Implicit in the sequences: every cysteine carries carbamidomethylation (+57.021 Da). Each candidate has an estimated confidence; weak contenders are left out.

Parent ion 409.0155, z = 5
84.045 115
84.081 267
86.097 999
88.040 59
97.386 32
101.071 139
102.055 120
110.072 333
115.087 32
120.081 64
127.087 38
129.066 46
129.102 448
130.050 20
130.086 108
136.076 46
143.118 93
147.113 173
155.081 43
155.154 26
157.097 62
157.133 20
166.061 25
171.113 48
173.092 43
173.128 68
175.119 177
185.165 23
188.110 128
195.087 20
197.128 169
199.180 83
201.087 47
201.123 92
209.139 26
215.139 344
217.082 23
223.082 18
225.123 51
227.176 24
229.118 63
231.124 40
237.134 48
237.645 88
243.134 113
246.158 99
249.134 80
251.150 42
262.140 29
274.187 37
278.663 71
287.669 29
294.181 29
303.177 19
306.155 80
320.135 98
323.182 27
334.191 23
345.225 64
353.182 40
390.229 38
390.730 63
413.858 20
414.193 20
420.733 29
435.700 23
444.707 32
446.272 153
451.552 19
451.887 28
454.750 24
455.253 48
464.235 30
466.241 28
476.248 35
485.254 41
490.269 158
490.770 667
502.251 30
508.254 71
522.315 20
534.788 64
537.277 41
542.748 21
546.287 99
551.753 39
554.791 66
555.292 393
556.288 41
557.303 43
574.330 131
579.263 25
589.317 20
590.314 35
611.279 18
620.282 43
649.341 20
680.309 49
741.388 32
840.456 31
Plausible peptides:
1. KHGPVGLLHVDAHTDTTDK | 99%
Mods: none | Formula: C88H141N27O29 | Theoretical neutral mass: 2040.0389 Da | Intensity explained: 36% | Bonds covered: 11 of 18 | Source protein: Guanidino acid hydrolase, mitochondrial (AGMAT, Q9BSE5) | Taxon: Homo sapiens | Precursor neutral mass: 2040.041 Da | Order not fixed by the main ion series: K1-G3, P4-V5, G6-L7, V10-D11, A12-H13
Ion assignments:
imm(K-NH3): 84.081
imm(L/I): 86.097
imm(D): 88.040
imm(H): 110.072
y1-H2O: 129.102
y1-NH3: 130.086
y1: 147.113
y3-H2O 2+: 173.092
b2-NH3: 249.134
b5-H2O 2+: 251.150
y2: 262.140
b3-NH3: 306.155
b3: 323.182
y11 3+: 413.858
y11 3+ isotope: 414.193
y8-H2O 2+: 435.700
y8 2+: 444.707
y12 3+: 451.552
y12 3+ isotope: 451.887
y4: 464.235
y14 3+: 508.254
y10-H2O 2+: 542.748
y10 2+: 551.753
y5: 579.263
y11-H2O 2+: 611.279
y11 2+: 620.282
y6: 680.309

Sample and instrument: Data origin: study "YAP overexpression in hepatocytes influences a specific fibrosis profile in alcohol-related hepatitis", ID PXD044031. The sample material stems from Homo sapiens. The proteins had been digested by trypsin. Acquisition details: instrument Q Exactive Plus, fragmentation HCD.